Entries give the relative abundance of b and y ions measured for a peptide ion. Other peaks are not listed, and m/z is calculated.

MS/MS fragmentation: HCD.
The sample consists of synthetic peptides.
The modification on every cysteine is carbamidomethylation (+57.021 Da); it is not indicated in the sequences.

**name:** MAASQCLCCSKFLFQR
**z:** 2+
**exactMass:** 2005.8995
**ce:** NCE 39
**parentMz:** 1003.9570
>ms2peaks
[175.1190, 86] <y1>
[203.0849, 100] <b2>
[274.1220, 62] <b3>
[303.1775, 29] <y2>
[450.2459, 60] <y3>
[489.2126, 13] <b5>
[563.3300, 40] <y4>
[710.3984, 60] <y5>
[838.4934, 23] <y6>
[925.5254, 41] <y7>
[1085.5560, 46] <y8>
[1245.5867, 76] <y9>
[1358.6708, 33] <y10>
[1518.7014, 25] <y11>

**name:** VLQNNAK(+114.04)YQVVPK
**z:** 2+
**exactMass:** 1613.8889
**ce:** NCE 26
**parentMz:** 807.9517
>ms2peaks
[147.1128, 6] <y1>
[213.1598, 7] <b2>
[244.1656, 100] <y2>
[341.2183, 10] <b3>
[343.2340, 22] <y3>
[442.3024, 6] <y4>
[455.2613, 4] <b4>
[569.3042, 5] <b5>
[570.3610, 8] <y5>
[587.3042, 3] <b9^2+>
[636.8384, 7] <b10^2+>
[637.8462, 5] <y10^2+>
[640.3413, 6] <b6>
[701.8755, 24] <y11^2+>
[733.4243, 17] <y6>
[758.4175, 14] <y12^2+>
[882.4792, 10] <b7>
[975.5622, 13] <y7>
[1045.5425, 5] <b8>
[1046.5994, 12] <y8>
[1160.6422, 16] <y9>
[1173.6011, 6] <b9>
[1272.6696, 14] <b10>
[1274.6852, 24] <y10>
[1371.7379, 38] <b11>
[1402.7438, 7] <y11>

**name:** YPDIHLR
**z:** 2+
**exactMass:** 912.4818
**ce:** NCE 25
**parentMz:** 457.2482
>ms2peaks
[175.1190, 3] <y1>
[261.1234, 5] <b2>
[269.6766, 2] <y4^2+>
[288.2030, 2] <y2>
[327.1901, 5] <y5^2+>
[375.7165, 100] <y6^2+>
[376.1503, 4] <b3>
[425.2619, 9] <y3>
[489.2344, 1] <b4>
[538.3460, 9] <y4>
[653.3729, 24] <y5>
[750.4257, 19] <y6>

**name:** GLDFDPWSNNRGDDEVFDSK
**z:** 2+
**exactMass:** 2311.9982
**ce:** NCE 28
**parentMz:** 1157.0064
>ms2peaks
[234.1448, 22] <y2>
[286.1397, 4] <b3>
[349.1718, 7] <y3>
[496.2402, 11] <y4>
[548.2351, 4] <b5>
[595.3086, 4] <y5>
[724.3512, 9] <y6>
[839.3781, 4] <y7>
[883.3925, 100] <y15^2+>
[940.9059, 4] <y16^2+>
[1014.4401, 16] <y17^2+>
[1040.4376, 7] <b18^2+>
[1071.9536, 4] <y18^2+>
[1474.6345, 2] <b13>
[1589.6615, 2] <b14>

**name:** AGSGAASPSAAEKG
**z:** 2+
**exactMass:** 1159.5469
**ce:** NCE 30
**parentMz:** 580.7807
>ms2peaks
[129.0659, 17] <b2>
[204.1343, 21] <y2>
[216.0979, 26] <b3>
[273.1194, 14] <b4>
[344.1565, 34] <b5>
[404.2140, 17] <y4>
[415.1936, 14] <b6>
[502.2256, 9] <b7>
[562.2831, 11] <y6>
[659.3359, 100] <y7>
[746.3679, 90] <y8>
[817.4050, 83] <y9>
[888.4421, 23] <y10>
[945.4636, 21] <y11>

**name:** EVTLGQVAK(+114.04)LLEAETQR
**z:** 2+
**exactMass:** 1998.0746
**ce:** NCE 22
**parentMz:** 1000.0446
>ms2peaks
[175.1190, 25] <y1>
[303.1775, 12] <y2>
[330.1660, 11] <b3>
[404.2252, 39] <y3>
[443.2500, 9] <b4>
[500.2715, 8] <b5>
[533.2678, 35] <y4>
[604.3049, 77] <y5>
[628.3301, 29] <b6>
[727.3985, 56] <b7>
[733.3475, 100] <y6>
[750.4125, 14] <y12^2+>
[778.9232, 40] <y13^2+>
[798.4356, 24] <b8>
[835.4652, 39] <y14^2+>
[846.4316, 73] <y7>
[885.9891, 98] <y15^2+>
[935.5233, 12] <y16^2+>
[959.5156, 95] <y8>
[1040.5735, 47] <b9>
[1153.6576, 44] <b10>
[1201.6536, 56] <y9>
[1266.7416, 44] <b11>
[1272.6907, 82] <y10>
[1371.7590, 51] <y11>
[1395.7842, 34] <b12>
[1499.8176, 12] <y12>
[1556.8391, 25] <y13>
[1595.8639, 16] <b14>

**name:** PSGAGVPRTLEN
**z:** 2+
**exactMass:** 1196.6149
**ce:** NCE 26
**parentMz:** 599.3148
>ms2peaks
[133.0608, 10] <y1>
[185.0921, 26] <b2>
[242.1135, 11] <b3>
[262.1034, 3] <y2>
[313.1506, 30] <b4>
[370.1721, 14] <b5>
[469.2405, 56] <b6>
[533.2880, 33] <b11^2+>
[729.3890, 100] <y6>
[885.4789, 36] <y8>
[936.5261, 6] <b10>
[956.5160, 6] <y9>
[1013.5374, 32] <y10>
[1065.5687, 6] <b11>
[1100.5695, 24] <y11>

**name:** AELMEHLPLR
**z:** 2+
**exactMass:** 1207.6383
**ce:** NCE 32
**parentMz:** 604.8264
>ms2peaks
[175.1190, 29] <y1>
[201.0870, 81] <b2>
[288.2030, 2] <y2>
[314.1711, 56] <b3>
[318.2030, 20] <y5^2+>
[382.7243, 12] <y6^2+>
[385.2558, 100] <y3>
[445.2115, 6] <b4>
[448.2446, 32] <y7^2+>
[498.3398, 52] <y4>
[504.7866, 64] <y8^2+>
[569.3079, 17] <y9^2+>
[574.2542, 5] <b5>
[635.3987, 86] <y5>
[711.3130, 22] <b6>
[764.4413, 81] <y6>
[824.3971, 18] <b7>
[895.4818, 78] <y7>
[1008.5659, 51] <y8>
[1034.5339, 2] <b9>
[1137.6085, 1] <y9>

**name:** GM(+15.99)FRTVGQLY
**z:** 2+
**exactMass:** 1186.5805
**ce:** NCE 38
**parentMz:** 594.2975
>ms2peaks
[182.0812, 100] <y1>
[205.0641, 12] <b2>
[295.1652, 30] <y2>
[352.1326, 5] <b3>
[354.6785, 4] <b6^2+>
[508.2337, 7] <b4>
[609.2814, 11] <b5>
[680.3614, 14] <y6>
[708.3497, 20] <b6>
[765.3712, 23] <b7>
[893.4298, 62] <b8>
[983.5309, 7] <y8>
[1006.5139, 5] <b9>

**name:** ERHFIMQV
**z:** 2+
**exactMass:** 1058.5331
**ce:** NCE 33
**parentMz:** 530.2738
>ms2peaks
[118.0863, 21] <y1>
[246.1448, 26] <y2>
[285.6428, 30] <b4^2+>
[286.1510, 23] <b2>
[342.1848, 42] <b5^2+>
[377.1853, 12] <y3>
[407.7051, 13] <b6^2+>
[423.2099, 24] <b3>
[471.7343, 14] <b7^2+>
[570.2783, 75] <b4>
[683.3624, 100] <b5>
[814.4028, 91] <b6>
[942.4614, 14] <b7>

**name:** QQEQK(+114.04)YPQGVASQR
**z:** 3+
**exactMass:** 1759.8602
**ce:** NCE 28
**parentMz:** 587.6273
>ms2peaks
[175.1190, 2] <y1>
[257.1244, 5] <b2>
[303.1775, 2] <y2>
[373.2012, 1] <y7^2+>
[378.6854, 2] <b5^2+>
[386.1670, 6] <b3>
[390.2096, 6] <y3>
[421.7276, 100] <y8^2+>
[460.2170, 3] <b6^2+>
[461.2467, 33] <y4>
[503.2592, 13] <y9^2+>
[508.7434, 2] <b7^2+>
[514.2256, 5] <b4>
[560.3151, 11] <y5>
[572.7727, 1] <b8^2+>
[601.2834, 1] <b9^2+>
[617.3365, 75] <y6>
[624.3282, 5] <y10^2+>
[688.3575, 3] <y11^2+>
[745.3951, 23] <y7>
[752.8788, 3] <y12^2+>
[756.3635, 3] <b5>
[842.4479, 82] <y8>
[919.4268, 11] <b6>
[1005.5112, 4] <y9>

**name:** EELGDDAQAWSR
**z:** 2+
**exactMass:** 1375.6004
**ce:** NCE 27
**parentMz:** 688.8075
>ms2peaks
[175.1190, 9] <y1>
[259.0925, 68] <b2>
[262.1510, 44] <y2>
[372.1765, 7] <b3>
[429.1980, 2] <b4>
[448.2303, 40] <y3>
[503.2229, 3] <y9^2+>
[519.2674, 57] <y4>
[544.2249, 3] <b5>
[559.7649, 37] <y10^2+>
[624.2862, 1] <y11^2+>
[647.3260, 38] <y5>
[659.2519, 2] <b6>
[718.3631, 36] <y6>
[730.2890, 2] <b7>
[833.3900, 39] <y7>
[858.3476, 1] <b8>
[929.3847, 2] <b9>
[948.4170, 31] <y8>
[1005.4385, 100] <y9>
[1118.5225, 40] <y10>